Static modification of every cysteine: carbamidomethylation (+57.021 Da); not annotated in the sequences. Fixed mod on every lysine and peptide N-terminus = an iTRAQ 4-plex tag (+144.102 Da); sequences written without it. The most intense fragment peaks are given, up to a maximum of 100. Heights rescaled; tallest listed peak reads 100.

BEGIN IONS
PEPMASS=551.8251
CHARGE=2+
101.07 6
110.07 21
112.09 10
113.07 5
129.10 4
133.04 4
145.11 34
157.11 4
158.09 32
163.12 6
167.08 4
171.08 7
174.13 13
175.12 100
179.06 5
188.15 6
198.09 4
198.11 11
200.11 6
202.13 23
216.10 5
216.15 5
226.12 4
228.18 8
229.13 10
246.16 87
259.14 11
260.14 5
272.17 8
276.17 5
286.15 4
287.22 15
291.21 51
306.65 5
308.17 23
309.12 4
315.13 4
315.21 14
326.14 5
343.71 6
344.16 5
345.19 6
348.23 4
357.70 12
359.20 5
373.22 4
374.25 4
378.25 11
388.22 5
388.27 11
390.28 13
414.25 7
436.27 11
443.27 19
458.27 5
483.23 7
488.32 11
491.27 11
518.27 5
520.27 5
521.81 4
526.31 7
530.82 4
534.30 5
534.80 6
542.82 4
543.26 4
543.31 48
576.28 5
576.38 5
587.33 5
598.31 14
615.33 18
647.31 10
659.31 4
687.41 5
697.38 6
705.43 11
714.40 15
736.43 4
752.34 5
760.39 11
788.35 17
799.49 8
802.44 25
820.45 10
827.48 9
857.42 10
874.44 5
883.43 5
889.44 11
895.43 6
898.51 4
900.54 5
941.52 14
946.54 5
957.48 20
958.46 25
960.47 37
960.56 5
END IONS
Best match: RGQEVLTR (confidence 0.95)
Elemental formula: C43[13C]3H83N16[15N]O14 | Intensity explained: 35% | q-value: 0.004 | Protein match: Acyl-CoA dehydrogenase family member 11 (Acad11, Q80XL6)
Labelled peaks:
ion	m/z
imm. Q	101.07
imm. R-NH3	112.09
intact tag	145.11
y1-H2O	157.11
y1-NH3	158.09
y1	175.12
y2-NH3	259.14
y2	276.17
b4^2	308.17
int(GQE)	315.13
b5^2	357.70
b6^2	414.25
y4	488.32
precursor-H2O^2	542.82
precursor-NH3^2	543.31
b4-NH3	598.31
b4	615.33
b5-NH3	697.38
b5	714.40
a6	799.49
y7	802.44
b6	827.48

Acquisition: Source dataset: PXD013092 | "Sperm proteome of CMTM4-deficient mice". Derived from Mus musculus. Sample conditions: material: sperm; itraq mix: Cmtm4 knockout and wild type. The enzyme used for digestion was trypsin. Which instrument? Q Exactive.